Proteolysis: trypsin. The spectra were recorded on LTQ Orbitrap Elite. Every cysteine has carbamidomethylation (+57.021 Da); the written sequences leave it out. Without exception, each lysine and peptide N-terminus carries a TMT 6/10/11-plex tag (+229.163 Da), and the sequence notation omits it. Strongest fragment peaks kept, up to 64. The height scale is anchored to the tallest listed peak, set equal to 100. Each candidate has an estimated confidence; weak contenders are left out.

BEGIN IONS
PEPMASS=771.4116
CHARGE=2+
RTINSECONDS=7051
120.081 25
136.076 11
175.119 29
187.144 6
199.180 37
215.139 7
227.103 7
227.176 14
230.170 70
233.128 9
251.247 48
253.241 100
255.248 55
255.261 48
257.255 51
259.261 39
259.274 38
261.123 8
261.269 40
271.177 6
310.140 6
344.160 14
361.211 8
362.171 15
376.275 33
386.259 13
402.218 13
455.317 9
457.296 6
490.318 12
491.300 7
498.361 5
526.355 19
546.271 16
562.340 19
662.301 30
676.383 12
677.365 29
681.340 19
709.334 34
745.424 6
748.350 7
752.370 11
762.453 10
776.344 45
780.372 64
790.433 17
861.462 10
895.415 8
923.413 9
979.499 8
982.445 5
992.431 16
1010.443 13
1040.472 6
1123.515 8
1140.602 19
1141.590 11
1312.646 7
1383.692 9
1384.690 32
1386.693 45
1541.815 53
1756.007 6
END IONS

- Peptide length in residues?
  It has 12 residues.

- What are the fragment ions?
    136.076 Y immonium
  175.119 y1
  230.170 cleaved tag
  271.177 y2-NH3
  402.218 b2
  546.271 b4
  681.340 a5
  709.334 b5
  745.424 y6-NH3
  762.453 y6
  780.372 b6
  1123.515 b9-H2O
  1140.602 y10
  1541.815 parent

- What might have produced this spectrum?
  {"GDSGYAPYTILR": "99%"}
Another precursor seems to contribute: MEGDNFSLSGNAANGENK/3 at m/z 771.71, with y1 376.275, y2 490.318, b4 662.301, y4 676.383, b5 776.344, y6 861.462, b6 923.413, b7 1010.443